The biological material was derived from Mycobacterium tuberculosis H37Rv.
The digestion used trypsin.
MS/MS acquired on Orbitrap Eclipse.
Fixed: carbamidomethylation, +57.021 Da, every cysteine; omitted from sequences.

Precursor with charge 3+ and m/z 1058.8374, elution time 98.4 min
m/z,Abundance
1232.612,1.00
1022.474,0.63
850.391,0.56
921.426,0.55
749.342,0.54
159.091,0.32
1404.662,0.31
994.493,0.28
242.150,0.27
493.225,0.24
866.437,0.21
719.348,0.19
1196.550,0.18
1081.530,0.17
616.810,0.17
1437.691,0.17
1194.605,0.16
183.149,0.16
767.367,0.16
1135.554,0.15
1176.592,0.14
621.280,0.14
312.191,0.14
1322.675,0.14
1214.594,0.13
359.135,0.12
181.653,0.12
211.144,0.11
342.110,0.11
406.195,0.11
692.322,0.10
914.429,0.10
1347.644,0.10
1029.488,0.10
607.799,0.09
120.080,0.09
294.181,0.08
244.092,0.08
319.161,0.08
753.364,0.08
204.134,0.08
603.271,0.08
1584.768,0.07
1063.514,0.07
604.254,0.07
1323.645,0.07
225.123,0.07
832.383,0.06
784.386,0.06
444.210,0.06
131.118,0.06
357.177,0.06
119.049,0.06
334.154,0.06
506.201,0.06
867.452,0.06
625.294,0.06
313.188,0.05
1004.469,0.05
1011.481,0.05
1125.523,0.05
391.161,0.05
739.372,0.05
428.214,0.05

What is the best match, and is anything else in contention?
LQADTTHVQSLQDFWGDPLTATGAQSSDGK
Confidence in the match: almost certain, 99%

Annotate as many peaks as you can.
204.13	y2
319.16	y3
406.20	y4
493.23	y5
621.28	y6
692.32	y7
749.34	y8
850.39	y9
921.43	y10
1022.47	y11
1135.55	y12
1232.61	y13
616.81	y13++
1347.64	y14
1404.66	y15
242.15	b2
313.19	b3
428.21	b4
767.37	b7
866.44	b8
994.49	b9
1081.53	b10
1194.61	b11
1322.68	b12
1437.69	b13
719.35	b13++
1584.77	b14
914.43	b16++
603.27	y6-H2O
604.25	y6-NH3
832.38	y9-H2O
1004.47	y11-H2O
1214.59	y13-H2O
607.80	y13-H2O++
225.12	b2-NH3
1063.51	b10-H2O
1176.59	b11-H2O
1011.48	b18-H2O++
739.37	a7
183.15	int. PL-CO
211.14	int. PL
244.09	int. QD
294.18	int. PLT-H2O
312.19	int. PLT
334.15	int. FW
357.18	int. LQD
359.14	int. WGD
391.16	int. QDF
444.21	int. SLQD
506.20	int. DFWG
120.08	imm. F
159.09	imm. W

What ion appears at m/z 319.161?
m/z 319.161 is due to y3, that is, the last 3 residues (DGK), charge 1+.

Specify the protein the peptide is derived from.
Siderophore exporter MmpL5 (mmpL5, P9WJV1), residues 116 to 145.

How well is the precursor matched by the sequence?
Compared with the calculated m/z (1058.8373), the error amounts to +0.1 ppm.

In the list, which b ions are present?
b2, b3, b4, b7, b8, b9, b10, b11, b12, b13, b14 and b16.